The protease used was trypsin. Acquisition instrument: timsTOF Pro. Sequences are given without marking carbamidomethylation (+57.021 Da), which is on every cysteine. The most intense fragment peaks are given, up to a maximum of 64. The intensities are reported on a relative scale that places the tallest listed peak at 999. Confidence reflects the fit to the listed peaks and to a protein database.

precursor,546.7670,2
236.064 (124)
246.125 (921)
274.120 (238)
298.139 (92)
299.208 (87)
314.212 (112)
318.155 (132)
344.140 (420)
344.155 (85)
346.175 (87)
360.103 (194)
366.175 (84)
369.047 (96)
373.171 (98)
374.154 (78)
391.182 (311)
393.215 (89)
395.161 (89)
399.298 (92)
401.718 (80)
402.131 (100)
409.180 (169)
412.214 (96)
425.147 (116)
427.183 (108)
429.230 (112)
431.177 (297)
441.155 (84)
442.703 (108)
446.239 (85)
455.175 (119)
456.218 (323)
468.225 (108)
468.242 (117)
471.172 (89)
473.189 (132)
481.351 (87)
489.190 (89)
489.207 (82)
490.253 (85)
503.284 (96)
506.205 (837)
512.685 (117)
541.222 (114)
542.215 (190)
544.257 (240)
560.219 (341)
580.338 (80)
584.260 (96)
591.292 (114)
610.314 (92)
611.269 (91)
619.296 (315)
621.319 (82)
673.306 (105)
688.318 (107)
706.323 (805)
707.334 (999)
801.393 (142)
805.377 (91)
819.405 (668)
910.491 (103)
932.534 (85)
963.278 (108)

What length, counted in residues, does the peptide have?
Number of residues: 9.

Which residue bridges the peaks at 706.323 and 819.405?
The difference is 113.082, which corresponds to leucine or isoleucine (L/I), residue mass 113.084.

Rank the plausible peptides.
CLLSLDDEK (confident, 99%)

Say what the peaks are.
246.125 -> a2, 506.205 -> y4, 706.323 -> y6, 819.405 -> y7, 619.296 -> y5, 391.182 -> y3, 431.177 -> internal-SLDD, 274.120 -> b2, 360.103 -> internal-DDE, 801.393 -> y7-H2O, 473.189 -> internal-LDDE, 429.230 -> internal-LSLD, 688.318 -> y6-H2O, 373.171 -> y3-H2O, 489.190 -> y4-NH3, 374.154 -> y3-NH3